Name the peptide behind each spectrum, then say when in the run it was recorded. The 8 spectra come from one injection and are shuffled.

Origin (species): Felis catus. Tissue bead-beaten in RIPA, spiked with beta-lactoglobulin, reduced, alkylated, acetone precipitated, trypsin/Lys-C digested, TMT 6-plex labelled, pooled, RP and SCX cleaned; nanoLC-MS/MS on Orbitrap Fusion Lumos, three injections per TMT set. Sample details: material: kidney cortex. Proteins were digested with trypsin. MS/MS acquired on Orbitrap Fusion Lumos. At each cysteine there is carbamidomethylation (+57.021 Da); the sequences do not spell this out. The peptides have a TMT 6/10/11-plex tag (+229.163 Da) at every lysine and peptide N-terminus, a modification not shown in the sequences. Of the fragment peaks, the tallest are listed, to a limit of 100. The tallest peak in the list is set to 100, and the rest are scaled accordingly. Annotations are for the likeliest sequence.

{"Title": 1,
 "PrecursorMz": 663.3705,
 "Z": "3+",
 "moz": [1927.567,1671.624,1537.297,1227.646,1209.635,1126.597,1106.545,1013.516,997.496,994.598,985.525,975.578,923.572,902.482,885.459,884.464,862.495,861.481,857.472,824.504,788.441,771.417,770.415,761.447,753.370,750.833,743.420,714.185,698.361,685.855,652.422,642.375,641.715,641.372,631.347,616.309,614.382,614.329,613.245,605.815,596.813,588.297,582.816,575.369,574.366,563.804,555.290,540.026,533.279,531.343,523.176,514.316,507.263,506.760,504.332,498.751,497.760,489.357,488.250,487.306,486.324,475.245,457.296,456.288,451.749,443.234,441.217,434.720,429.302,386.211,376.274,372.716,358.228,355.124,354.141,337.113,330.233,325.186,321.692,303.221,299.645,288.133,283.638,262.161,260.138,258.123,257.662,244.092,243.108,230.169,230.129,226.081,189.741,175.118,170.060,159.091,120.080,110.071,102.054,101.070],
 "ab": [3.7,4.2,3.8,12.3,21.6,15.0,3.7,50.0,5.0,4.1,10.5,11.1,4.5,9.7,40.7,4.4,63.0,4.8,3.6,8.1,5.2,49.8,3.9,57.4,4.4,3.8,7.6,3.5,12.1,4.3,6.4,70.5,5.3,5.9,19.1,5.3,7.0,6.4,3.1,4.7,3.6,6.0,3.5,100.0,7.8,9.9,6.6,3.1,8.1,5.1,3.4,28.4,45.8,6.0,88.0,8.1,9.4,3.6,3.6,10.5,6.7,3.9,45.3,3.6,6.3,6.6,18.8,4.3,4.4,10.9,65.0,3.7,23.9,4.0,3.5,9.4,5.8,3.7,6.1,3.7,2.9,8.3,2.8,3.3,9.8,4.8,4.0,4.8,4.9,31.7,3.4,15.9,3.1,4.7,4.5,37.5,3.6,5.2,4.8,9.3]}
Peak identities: 376.274 (y1+), 504.332 (y2+), 575.369 (y3+), 761.447 (y4+), 862.495 (y5+), 975.578 (y6+), 358.228 (b1+), 457.296 (b2+), 514.316 (b3+), 642.375 (b4+), 771.417 (b5+), 885.459 (b6+), 1013.516 (b7+), 1126.597 (b8+), 1227.646 (b9+), 487.306 (y2-NH3+), 372.716 (y4-NH3++), 1209.635 (b9-H2O+), 330.233 (a1+), 429.302 (a2+), 486.324 (a3+), 614.382 (a4+), 743.420 (a5+), 985.525 (a7+), 226.081 (int. EN-H2O), 230.129 (int. WA-CO), 243.108 (int. NQ), 244.092 (int. EN), 258.123 (int. WA), 260.138 (int. TW-CO), 288.133 (int. TW), 101.070 (immonium Q), 102.054 (immonium E), 159.091 (immonium W), 230.169 (cleaved tag)
Possible sequences: {"QVGQENQLTWAQK": "99%"}
Elution time: 80.1 minutes

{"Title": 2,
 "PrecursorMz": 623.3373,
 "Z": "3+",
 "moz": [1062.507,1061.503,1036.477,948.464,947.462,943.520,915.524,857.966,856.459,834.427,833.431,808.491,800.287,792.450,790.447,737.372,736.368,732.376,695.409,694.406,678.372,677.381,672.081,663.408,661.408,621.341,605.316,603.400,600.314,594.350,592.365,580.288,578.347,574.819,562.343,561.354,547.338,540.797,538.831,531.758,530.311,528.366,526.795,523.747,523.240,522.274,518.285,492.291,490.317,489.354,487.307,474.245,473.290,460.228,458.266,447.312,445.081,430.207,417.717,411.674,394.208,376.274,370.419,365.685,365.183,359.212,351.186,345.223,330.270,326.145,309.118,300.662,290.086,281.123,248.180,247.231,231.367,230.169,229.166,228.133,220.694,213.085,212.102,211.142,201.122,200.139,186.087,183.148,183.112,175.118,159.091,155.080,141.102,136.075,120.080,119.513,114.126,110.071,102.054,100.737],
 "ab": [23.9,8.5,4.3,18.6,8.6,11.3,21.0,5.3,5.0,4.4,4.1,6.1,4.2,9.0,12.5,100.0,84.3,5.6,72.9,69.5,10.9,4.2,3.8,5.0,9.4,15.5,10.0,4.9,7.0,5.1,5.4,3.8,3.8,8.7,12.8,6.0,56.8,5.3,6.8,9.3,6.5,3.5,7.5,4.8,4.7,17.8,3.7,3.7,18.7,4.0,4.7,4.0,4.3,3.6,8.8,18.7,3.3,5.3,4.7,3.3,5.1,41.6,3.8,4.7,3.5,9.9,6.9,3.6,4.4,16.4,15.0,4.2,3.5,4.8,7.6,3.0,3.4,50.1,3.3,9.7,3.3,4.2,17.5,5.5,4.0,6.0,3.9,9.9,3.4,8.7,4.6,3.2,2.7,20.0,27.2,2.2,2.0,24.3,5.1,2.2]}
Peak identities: 376.274 (y1+), 490.317 (y2+), 547.338 (y3+), 694.406 (y4+), 359.212 (b1+), 522.274 (b2+), 621.341 (b3+), 736.368 (b4+), 947.462 (b6+), 1061.503 (b7+), 473.290 (y2-NH3+), 530.311 (y3-NH3+), 677.381 (y4-NH3+), 326.145 (int. PNN), 102.054 (immonium E), 120.080 (immonium F), 136.075 (immonium Y), 230.169 (cleaved tag)
Possible sequences: {"EYVDPNNIFGNK": "99%"}
Elution time: 123.7 minutes

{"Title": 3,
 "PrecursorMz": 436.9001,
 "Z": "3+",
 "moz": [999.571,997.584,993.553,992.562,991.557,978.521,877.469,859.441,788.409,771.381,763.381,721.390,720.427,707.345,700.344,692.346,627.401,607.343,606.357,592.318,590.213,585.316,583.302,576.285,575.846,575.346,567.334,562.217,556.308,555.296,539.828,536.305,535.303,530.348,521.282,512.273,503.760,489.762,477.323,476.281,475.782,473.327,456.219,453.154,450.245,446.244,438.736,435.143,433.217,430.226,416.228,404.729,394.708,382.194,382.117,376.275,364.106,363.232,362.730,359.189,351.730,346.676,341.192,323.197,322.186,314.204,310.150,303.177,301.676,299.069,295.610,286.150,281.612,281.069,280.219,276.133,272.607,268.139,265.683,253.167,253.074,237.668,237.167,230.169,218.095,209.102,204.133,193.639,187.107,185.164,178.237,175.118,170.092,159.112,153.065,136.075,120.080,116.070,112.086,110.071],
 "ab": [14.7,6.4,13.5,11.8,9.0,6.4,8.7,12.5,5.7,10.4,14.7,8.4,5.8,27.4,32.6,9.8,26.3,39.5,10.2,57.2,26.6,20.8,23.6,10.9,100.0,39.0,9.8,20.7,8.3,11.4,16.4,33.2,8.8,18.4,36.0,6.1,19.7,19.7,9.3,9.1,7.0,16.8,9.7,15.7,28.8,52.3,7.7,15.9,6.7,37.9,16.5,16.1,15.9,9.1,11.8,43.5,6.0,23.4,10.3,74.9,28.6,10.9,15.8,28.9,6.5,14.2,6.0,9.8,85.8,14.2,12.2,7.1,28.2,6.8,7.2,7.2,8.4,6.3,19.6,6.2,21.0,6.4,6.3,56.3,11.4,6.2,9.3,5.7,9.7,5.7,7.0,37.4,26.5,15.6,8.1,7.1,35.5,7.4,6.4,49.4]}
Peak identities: 175.118 (y1+), 303.177 (y2+), 450.245 (y3+), 521.282 (y4+), 592.318 (y5+), 707.345 (y6+), 193.639 (b1++), 301.676 (b3++), 359.189 (b4++), 788.409 (b5+), 394.708 (b5++), 859.441 (b6+), 430.226 (b6++), 503.760 (b7++), 286.150 (y2-NH3+), 433.217 (y3-NH3+), 585.316 (b3-NH3+), 700.344 (b4-NH3+), 771.381 (b5-NH3+), 112.086 (immonium R-NH3), 120.080 (immonium F), 230.169 (cleaved tag)
Possible sequences: {"RTDDAAFQR": "99%"}
Elution time: 20.3 minutes

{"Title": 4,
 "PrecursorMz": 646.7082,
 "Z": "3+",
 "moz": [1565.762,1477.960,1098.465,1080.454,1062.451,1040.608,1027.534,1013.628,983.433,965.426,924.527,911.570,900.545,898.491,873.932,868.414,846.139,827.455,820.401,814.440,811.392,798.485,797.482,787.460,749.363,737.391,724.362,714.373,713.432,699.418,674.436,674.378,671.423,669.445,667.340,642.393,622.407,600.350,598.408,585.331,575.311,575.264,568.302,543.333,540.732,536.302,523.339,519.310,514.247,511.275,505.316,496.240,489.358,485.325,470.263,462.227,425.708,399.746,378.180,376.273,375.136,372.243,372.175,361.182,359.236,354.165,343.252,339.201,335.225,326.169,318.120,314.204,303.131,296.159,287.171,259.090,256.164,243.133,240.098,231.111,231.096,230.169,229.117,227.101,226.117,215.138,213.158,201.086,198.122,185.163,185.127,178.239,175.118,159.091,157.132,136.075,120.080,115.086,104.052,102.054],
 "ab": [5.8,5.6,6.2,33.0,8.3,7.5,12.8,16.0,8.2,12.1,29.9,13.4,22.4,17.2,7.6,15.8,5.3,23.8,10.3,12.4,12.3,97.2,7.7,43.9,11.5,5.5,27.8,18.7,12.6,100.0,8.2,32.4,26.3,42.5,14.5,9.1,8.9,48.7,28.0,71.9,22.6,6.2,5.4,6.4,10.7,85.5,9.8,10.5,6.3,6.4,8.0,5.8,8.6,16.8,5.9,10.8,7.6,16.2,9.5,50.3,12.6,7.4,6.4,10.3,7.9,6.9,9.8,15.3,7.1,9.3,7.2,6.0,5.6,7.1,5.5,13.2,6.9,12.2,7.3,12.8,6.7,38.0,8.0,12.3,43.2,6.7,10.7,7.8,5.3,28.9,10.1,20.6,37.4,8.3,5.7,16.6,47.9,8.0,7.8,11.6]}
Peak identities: 175.118 (y1+), 359.236 (y3+), 585.331 (y5+), 714.373 (y6+), 827.455 (y7+), 898.491 (y8+), 1027.534 (y9+), 372.243 (b2+), 485.325 (b3+), 598.408 (b4+), 669.445 (b5+), 798.485 (b6+), 911.570 (b7+), 1040.608 (b8+), 470.263 (y4-H2O+), 568.302 (y5-NH3+), 354.165 (int. ELE-H2O), 372.175 (int. ELE), 102.054 (immonium E), 230.169 (cleaved tag)
Possible sequences: {"AALLAELEALEPEALR": "99%"}
Probable co-eluting peptide: IAEGVPQLLIVLTADR (3+), giving 361.182 (y3+), 462.227 (y4+), 543.333 (b3+), 575.311 (y5+), 600.350 (b4+), 674.378 (y6+), 699.418 (b5+), 787.460 (y7+), 900.545 (y8+), 924.527 (b7+), 1013.628 (y9+)
Elution time: 159.2 minutes

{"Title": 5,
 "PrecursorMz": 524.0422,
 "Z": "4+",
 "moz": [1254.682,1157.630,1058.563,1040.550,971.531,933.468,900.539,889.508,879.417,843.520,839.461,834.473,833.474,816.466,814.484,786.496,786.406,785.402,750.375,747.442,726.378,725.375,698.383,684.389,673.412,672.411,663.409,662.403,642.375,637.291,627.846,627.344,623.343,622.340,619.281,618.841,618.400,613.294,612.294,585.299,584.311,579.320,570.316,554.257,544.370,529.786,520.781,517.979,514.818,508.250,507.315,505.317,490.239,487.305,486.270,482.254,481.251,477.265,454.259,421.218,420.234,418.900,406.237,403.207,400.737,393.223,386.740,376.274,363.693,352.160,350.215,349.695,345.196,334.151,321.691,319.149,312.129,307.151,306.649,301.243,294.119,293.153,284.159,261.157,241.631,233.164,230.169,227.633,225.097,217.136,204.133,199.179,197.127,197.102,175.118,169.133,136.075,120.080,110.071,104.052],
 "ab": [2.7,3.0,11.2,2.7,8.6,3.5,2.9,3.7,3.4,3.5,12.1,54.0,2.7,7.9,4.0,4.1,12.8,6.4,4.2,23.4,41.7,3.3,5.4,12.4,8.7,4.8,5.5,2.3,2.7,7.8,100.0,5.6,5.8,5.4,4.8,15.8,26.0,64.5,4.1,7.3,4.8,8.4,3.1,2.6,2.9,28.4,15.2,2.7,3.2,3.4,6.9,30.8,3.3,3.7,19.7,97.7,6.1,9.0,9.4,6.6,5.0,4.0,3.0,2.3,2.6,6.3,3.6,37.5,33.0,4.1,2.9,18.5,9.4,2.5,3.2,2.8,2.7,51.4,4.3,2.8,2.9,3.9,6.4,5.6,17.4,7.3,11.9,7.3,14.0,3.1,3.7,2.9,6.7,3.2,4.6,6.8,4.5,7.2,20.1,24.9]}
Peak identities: 376.274 (y1+), 505.317 (y2+), 618.400 (y3+), 747.442 (y4+), 834.473 (y5+), 971.531 (y6+), 486.270 (y6++), 1058.563 (y7+), 529.786 (y7++), 1157.630 (y8+), 579.320 (y8++), 1254.682 (y9+), 627.846 (y9++), 418.900 (y9+++), 684.389 (y10++), 345.196 (b1+), 482.254 (b2+), 241.631 (b2++), 613.294 (b3+), 307.151 (b3++), 726.378 (b4+), 363.693 (b4++), 839.461 (b5+), 420.234 (b5++), 487.305 (y2-H2O+), 816.466 (y5-H2O+), 477.265 (y6-H2O++), 1040.550 (y7-H2O+), 520.781 (y7-H2O++), 570.316 (y8-H2O++), 618.841 (y9-H2O++), 454.259 (a2+), 585.299 (a3+), 698.383 (p+++), 169.133 (int. PV-CO), 197.102 (int. SH-CO), 197.127 (int. PV), 225.097 (int. SH), 284.159 (int. PVS), 294.119 (int. SHS-H2O), 312.129 (int. SHS), 421.218 (int. PVSH), 508.250 (int. PVSHS), 637.291 (int. PVSHSE), 104.052 (immonium M), 110.071 (immonium H), 230.169 (cleaved tag)
Possible sequences: {"DHMLIPVSHSELEK": "99%"}
Elution time: 62.1 minutes

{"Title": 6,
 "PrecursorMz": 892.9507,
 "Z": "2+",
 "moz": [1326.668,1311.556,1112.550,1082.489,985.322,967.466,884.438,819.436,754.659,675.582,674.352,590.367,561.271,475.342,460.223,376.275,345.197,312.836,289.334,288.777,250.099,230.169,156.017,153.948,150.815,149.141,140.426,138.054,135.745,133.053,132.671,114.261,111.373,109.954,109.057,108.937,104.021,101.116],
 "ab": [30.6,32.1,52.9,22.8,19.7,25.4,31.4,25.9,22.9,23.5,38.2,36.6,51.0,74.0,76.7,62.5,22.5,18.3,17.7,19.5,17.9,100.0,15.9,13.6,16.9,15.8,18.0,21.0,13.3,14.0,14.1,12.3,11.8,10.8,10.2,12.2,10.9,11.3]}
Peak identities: 376.275 (y1+), 475.342 (y2+), 590.367 (y3+), 819.436 (y5+), 345.197 (b1+), 460.223 (b2+), 561.271 (b3+), 674.352 (b4+), 884.438 (p-NH3++), 230.169 (cleaved tag)
Possible sequences: {"DDTIYENDDVK": "99%"}
Elution time: 59.0 minutes

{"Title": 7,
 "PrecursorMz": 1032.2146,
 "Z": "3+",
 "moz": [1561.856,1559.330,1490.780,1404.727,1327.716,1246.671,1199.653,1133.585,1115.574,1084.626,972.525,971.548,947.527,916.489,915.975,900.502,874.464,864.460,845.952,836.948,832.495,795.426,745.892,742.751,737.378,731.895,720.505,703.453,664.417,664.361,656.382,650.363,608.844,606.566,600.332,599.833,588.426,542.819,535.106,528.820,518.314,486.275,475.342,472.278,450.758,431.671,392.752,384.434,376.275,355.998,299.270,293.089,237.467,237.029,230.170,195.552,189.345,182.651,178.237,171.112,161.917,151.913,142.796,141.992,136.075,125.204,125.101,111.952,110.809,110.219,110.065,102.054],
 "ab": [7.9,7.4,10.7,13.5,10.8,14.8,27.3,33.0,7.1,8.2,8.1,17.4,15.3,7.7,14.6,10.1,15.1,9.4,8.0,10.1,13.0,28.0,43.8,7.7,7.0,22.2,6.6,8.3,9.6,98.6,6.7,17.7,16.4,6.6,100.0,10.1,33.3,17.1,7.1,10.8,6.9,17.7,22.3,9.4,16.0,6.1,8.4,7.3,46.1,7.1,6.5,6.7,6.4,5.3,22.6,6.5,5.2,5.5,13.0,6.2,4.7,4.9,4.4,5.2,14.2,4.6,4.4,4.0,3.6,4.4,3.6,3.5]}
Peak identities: 376.275 (y1+), 475.342 (y2+), 588.426 (y3+), 703.453 (y4+), 832.495 (y5+), 947.527 (y6+), 1133.585 (y8+), 1246.671 (y9+), 1404.727 (y11+), 900.502 (b6+), 450.758 (b6++), 971.548 (b7+), 486.275 (b7++), 1084.626 (b8+), 542.819 (b8++), 1199.653 (b9+), 600.332 (b9++), 1327.716 (b10+), 664.361 (b10++), 1490.780 (b11+), 745.892 (b11++), 795.426 (b12++), 845.952 (b13++), 874.464 (b14++), 1115.574 (y8-H2O+), 737.378 (b11-NH3++), 836.948 (b13-H2O++), 915.975 (b15-H2O++), 972.525 (b16-H2O++), 171.112 (int. IG), 102.054 (immonium E), 136.075 (immonium Y), 230.170 (cleaved tag)
Possible sequences: {"RAEISNAIDQYVTGTIGEDEDLVK": "99%"}
Elution time: 144.3 minutes

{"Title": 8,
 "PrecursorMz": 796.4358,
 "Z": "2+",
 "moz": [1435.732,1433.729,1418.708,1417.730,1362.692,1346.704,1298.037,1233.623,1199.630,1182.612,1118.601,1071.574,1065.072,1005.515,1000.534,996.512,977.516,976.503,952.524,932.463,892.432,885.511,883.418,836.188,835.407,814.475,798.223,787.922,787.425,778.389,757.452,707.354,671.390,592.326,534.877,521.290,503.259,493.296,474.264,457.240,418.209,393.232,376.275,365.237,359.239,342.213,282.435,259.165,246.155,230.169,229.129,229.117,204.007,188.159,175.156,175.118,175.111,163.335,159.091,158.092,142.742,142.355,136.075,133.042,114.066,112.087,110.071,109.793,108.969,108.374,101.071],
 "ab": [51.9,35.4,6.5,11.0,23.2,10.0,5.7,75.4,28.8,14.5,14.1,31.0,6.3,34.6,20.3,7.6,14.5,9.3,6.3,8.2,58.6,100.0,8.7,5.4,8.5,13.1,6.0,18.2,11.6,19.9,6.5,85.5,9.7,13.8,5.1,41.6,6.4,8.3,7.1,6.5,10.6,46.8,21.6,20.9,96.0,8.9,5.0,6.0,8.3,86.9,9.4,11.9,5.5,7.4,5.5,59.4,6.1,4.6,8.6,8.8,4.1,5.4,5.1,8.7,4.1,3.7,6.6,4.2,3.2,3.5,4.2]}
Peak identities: 175.118 (y1+), 246.155 (y2+), 359.239 (y3+), 474.264 (y4+), 757.452 (y7+), 814.475 (y8+), 885.511 (y9+), 1000.534 (y10+), 1071.574 (y11+), 1199.630 (y12+), 393.232 (b1+), 521.290 (b2+), 592.326 (b3+), 707.354 (b4+), 778.389 (b5+), 835.407 (b6+), 892.432 (b7+), 1005.515 (b8+), 1118.601 (b9+), 1233.623 (b10+), 1346.704 (b11+), 158.092 (y1-NH3+), 229.129 (y2-NH3+), 342.213 (y3-NH3+), 457.240 (y4-NH3+), 1182.612 (y12-NH3+), 365.237 (a1+), 493.296 (a2+), 977.516 (a8+), 787.425 (p-H2O++), 787.922 (p-NH3++), 229.117 (int. LD), 101.071 (immonium Q), 112.087 (immonium R-NH3), 136.075 (immonium Y), 230.169 (cleaved tag)
Possible sequences: {"YQADAGGLLDLAR": "99%"}
Elution time: 125.6 minutes